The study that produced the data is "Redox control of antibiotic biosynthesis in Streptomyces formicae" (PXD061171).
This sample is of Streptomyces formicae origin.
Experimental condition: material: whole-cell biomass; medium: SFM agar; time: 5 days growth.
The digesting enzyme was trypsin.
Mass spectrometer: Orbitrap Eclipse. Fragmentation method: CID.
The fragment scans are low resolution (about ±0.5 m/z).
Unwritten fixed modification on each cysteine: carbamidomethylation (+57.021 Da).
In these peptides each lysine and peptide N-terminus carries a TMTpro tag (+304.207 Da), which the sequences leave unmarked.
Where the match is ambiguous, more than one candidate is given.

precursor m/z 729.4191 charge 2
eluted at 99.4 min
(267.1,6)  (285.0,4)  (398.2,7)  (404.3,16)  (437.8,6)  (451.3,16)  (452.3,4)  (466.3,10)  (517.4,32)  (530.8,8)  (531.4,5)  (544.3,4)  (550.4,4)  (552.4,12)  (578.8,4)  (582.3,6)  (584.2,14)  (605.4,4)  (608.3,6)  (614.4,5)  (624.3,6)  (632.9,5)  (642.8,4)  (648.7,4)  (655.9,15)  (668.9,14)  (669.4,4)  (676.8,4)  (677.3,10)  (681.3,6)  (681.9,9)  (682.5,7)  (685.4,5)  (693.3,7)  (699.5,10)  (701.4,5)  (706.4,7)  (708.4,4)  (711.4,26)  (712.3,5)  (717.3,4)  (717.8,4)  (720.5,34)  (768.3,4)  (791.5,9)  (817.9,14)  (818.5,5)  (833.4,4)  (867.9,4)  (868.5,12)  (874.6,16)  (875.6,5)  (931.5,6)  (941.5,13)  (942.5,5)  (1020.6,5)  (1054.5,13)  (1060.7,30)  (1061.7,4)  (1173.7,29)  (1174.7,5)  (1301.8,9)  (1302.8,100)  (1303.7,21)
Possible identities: {"VLPLFGELEH": 0.99}
Mods: only the fixed ones; Chemical formula: C63[13C]7H109N13[15N]2O18; Share of listed intensity explained: 55%; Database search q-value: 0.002; Protein: O-methyltransferase (KY5_6675, A0A291QJR9); Protein positions: 105-114; Measured neutral mass: 1456.824 Da; Residues the ladder does not order: L4-F5
Interpreted peaks:
* 267.1 = y2-H2O
* 285.0 = y2
* 398.2 = y3
* 404.3 = b1
* 517.4 = b2
* 584.2 = y5
* 614.4 = b3
* 699.5 = a4
* 720.5 = prec-H2O²⁺
* 874.6 = b5
* 875.6 = b5 M+1
* 931.5 = b6
* 941.5 = y8
* 942.5 = y8 M+1
* 1054.5 = y9
* 1060.7 = b7
* 1061.7 = b7 M+1
* 1173.7 = b8
* 1174.7 = b8 M+1
* 1302.8 = b9
* 1303.7 = b9 M+1